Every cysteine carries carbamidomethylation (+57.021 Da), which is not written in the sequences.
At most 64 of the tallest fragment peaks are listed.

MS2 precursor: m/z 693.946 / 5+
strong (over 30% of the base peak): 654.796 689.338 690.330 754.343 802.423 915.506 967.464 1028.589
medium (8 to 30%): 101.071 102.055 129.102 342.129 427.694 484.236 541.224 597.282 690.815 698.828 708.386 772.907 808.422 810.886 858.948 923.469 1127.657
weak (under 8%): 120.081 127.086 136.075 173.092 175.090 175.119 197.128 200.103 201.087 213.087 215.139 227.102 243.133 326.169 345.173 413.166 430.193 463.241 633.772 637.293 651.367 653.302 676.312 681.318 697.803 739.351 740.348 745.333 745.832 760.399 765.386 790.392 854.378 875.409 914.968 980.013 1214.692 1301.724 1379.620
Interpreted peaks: 175.119 y1, 463.241 y3, 689.338 y5, 345.173 y5^2, 802.423 y6, 915.506 y7, 1028.589 y8, 1127.657 y9, 1214.692 y10, 1301.724 y11, 651.367 y11^2, 708.386 y12^2, 772.907 y13^2, 808.422 y14^2, 858.948 y15^2, 923.469 y16^2, 980.013 y17^2, 739.351 b7, 854.378 b8, 427.694 b8^2, 967.464 b9, 484.236 b9^2, 597.282 b11^2, 654.796 b12^2, 1379.620 b13, 754.343 b14^2, 810.886 b15^2, 875.409 b16^2, 745.333 b14-H2O^2, 745.832 b14-NH3^2, 175.090 a2, 173.092 int. TA, 200.103 int. AQ, 201.087 int. AE, 215.139 int. LE-CO, 227.102 int. PE, 243.133 int. LE, 326.169 int. DIP, 342.129 int. PED, 413.166 int. PEDA, 541.224 int. PEDAQ, 101.071 immonium Q, 102.055 immonium E
ID: AMKDGVHDIPEDAQLETAENSSVIIIPECKR, probability 99%
Modifications: only the fixed ones
Theoretical neutral mass: 3464.6916 Da
Cleavages seen: 21 of 30
Protein match: Titin (TTN, Q8WZ42)

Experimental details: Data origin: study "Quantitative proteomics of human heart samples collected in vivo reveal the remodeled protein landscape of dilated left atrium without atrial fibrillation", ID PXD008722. Organism(s): Homo sapiens. Sample details: material: right atrium biopsy; clinical group: mitral valve regurgitation; fraction: 3. Proteins were subjected to digestion with trypsin. Fragment spectra were generated by HCD and measured on Q Exactive.